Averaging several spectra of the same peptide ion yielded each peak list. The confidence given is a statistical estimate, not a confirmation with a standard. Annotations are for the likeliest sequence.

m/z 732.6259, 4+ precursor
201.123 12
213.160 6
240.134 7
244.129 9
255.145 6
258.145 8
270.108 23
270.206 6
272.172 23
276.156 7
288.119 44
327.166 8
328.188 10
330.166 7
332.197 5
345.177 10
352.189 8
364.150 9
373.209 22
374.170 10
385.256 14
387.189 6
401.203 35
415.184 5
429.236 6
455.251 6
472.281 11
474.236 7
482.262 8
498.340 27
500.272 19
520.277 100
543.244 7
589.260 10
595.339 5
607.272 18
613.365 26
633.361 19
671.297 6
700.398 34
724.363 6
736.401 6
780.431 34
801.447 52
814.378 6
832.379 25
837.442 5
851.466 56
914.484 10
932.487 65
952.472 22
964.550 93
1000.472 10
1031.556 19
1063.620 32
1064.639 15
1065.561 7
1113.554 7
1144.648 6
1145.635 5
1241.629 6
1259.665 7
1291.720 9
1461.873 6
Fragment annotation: y2+ at 272.172, y3+ at 385.256, y4+ at 498.340, y5+ at 613.365, y6+ at 700.398, y7+ at 801.447, y8+ at 932.487, y9+ at 1031.556, y10+ at 1144.648, y11+ at 1259.665, b3+ at 244.129, b4+ at 345.177, b6+ at 607.272, b8+ at 832.379, b10+ at 1000.472, b11+ at 1113.554, y2-NH3+ at 255.145, y8-H2O+ at 914.484, b4-H2O+ at 327.166, b5-H2O+ at 474.236, b6-H2O+ at 589.260, b8-H2O+ at 814.378, int. GVT-H2O at 240.134, int. GVT at 258.145, int. DLV at 328.188, int. TFD at 364.150, int. GELD at 415.184, int. SDIL at 429.236, y10+ M+1 at 1145.635
Proposed peptides:
#1 SGVTFDPQPALQQGELDLVMTSDILPR 0.99
Elemental formula: C128H207N33O43S
Explained intensity: 40%
Order not fixed by the main ion series: S1-V3, F5-D6, P7-Q8, P9-A10, Q12-L16, P26-R27

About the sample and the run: Species: Escherichia coli. Fragmentation technique: HCD.